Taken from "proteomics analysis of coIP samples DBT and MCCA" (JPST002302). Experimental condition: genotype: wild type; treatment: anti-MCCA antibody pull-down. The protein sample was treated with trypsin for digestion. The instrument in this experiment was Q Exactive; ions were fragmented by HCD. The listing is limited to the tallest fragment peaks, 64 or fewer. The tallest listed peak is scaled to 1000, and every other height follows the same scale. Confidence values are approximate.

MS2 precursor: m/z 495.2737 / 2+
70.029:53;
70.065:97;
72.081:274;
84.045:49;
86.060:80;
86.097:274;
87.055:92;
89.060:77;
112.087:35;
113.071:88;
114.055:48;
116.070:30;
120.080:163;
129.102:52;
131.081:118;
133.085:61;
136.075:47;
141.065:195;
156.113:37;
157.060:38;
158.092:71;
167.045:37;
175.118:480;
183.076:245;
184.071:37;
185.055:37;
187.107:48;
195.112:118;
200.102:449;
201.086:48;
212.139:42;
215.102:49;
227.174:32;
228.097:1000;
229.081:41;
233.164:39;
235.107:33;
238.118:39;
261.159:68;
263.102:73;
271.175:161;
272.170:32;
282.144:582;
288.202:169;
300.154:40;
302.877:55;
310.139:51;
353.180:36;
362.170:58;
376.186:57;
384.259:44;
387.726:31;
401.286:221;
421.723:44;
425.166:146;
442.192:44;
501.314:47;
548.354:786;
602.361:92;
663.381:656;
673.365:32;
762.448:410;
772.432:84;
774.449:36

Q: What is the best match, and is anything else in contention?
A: [+26.0157]-SNVDFLLR, 85%; else other, 15%

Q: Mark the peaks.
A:
imm(V) 72.081
a1+ 86.060
imm(L/I) 86.097
imm(N) 87.055
imm(R-NH3) 112.087
b1+ 114.055
imm(F) 120.080
y1-NH3+ 158.092
y1+ 175.118
VD-CO internal 187.107
a2+ 200.102
VD internal 215.102
LL internal 227.174
b2+ 228.097
FL-CO internal 233.164
DF-CO internal 235.107
FL internal 261.159
DF internal 263.102
y2-NH3+ 271.175
y2+ 288.202
b3-NH3+ 310.139
VDF internal 362.170
DFL internal 376.186
y3-NH3+ 384.259
y3+ 401.286
b4-NH3+ 425.166
b4+ 442.192
y4+ 548.354
y5+ 663.381
y6+ 762.448

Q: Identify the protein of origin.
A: Methylcrotonoyl-CoA carboxylase subunit alpha, mitochondrial (Mccc1, Q99MR8), residues 461 to 468.

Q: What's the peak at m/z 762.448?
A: The ion y6+ gives the peak at m/z 762.448; it corresponds to the last 6 residues (VDFLLR), charge 1+.